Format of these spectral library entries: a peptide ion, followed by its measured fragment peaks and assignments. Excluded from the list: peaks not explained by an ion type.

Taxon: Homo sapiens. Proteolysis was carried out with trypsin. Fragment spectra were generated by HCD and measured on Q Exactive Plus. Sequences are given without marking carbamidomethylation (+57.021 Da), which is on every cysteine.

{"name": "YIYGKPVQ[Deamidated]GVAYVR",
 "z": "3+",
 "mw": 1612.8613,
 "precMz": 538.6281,
 "masses": [136.075,143.117,169.132,171.112,175.118,186.122,197.127,201.122,229.116,249.158,277.153,349.186,495.270,508.288,664.373,793.416,892.480,989.535],
 "heights": [100,12,12,9,19,26,10,13,6,55,8,6,8,11,15,15,6,71],
 "label": ["immonium Y","internal VA-CO","internal PV-CO","internal VA","y1","internal GK","internal PV","internal VQ[Deamidated]-CO","internal VQ[Deamidated]","a2","b2","internal YGK","y9^2+","y4","y6","y7","y8","y9"]}
Match probability: 99%

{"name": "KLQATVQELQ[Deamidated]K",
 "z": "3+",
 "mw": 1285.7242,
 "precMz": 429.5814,
 "masses": [101.071,102.055,129.102,130.086,147.112,258.143,276.154,389.239,441.280,518.280,524.317,542.327,629.311,646.334,745.405],
 "heights": [54,33,100,42,88,31,32,22,23,25,45,35,59,36,36],
 "label": ["immonium Q","immonium E","y1-H2O","y1-NH3","y1","y2-H2O","y2","y3","b4","y4","b5-H2O","b5","y5-NH3","y5","y6"]}
Match probability: 99%

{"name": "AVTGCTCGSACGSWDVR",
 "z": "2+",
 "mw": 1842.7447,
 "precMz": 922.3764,
 "masses": [133.043,143.118,159.076,171.112,175.119,201.124,262.086,274.186,311.172,319.107,389.215,575.296,662.330,719.346,879.375,950.411,1037.440,1094.464,1254.494,1355.543,1572.597],
 "heights": [13,32,7,30,33,7,9,100,12,21,14,12,12,38,44,42,31,71,66,49,18],
 "label": ["immonium C(cam)","a2","internal TG","b2","y1","internal VT","internal CT","y2","b4-H2O","internal TGC","y3","y4","y5","y6","y7","y8","y9","y10","y11","y12","y14"]}
Match probability: 99%

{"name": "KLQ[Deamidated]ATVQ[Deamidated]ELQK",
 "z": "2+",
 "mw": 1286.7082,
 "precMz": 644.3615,
 "masses": [101.071,101.108,102.055,129.102,130.086,147.112,242.185,257.160,258.144,275.170,353.218,388.255,517.298,635.847,646.339,846.452,900.462,917.492,1013.551,1046.533,1159.616],
 "heights": [17,9,8,100,11,21,10,8,15,8,7,11,8,10,12,13,15,18,8,34,18],
 "label": ["immonium Q","a1","immonium E","y1-H2O","y1-NH3","y1","b2","y2-H2O","y2-NH3","y2","b3-H2O","y3","y4","prec-NH3^2+","y5","y7","b8","y8","b9","y9","y10"]}
Match probability: 99%